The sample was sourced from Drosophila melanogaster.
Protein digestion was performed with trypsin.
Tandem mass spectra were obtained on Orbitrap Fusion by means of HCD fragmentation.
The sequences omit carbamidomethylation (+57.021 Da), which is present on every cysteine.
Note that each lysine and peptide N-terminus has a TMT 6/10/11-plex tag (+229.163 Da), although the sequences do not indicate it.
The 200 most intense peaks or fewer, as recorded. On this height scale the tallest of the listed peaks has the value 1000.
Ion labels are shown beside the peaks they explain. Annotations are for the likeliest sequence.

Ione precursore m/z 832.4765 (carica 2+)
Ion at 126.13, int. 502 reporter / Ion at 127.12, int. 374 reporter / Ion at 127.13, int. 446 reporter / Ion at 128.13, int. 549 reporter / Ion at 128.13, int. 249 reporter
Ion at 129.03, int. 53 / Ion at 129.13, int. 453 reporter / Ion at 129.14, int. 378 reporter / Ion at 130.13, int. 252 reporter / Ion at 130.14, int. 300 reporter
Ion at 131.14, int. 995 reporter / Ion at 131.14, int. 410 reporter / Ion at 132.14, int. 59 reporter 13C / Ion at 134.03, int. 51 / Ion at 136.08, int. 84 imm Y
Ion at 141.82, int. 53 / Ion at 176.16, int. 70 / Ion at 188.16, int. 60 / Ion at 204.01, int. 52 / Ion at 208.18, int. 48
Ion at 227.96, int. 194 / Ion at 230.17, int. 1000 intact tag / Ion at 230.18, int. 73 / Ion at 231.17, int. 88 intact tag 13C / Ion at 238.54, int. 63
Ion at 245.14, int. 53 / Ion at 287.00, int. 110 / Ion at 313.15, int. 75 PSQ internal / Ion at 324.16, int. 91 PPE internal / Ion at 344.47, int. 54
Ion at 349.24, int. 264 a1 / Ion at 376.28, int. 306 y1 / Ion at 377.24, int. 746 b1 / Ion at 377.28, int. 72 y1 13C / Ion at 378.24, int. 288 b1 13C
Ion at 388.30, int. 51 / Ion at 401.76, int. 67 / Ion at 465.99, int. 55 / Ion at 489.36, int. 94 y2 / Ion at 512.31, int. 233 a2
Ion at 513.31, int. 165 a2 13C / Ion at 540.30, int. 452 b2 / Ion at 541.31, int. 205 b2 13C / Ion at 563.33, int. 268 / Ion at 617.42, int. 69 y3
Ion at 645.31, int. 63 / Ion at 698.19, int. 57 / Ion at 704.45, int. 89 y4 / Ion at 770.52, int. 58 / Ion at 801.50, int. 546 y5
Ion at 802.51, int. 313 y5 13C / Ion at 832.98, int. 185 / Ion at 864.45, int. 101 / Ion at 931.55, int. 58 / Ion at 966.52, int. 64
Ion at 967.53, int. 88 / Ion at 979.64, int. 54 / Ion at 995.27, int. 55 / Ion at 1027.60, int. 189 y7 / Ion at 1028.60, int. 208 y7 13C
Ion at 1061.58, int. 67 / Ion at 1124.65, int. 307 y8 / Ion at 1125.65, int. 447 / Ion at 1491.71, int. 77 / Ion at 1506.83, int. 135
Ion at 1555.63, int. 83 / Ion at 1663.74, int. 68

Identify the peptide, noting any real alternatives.
- FYPPEPSQLK	secure, 99%

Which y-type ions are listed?
y1, y2, y3, y4, y5, y7 and y8.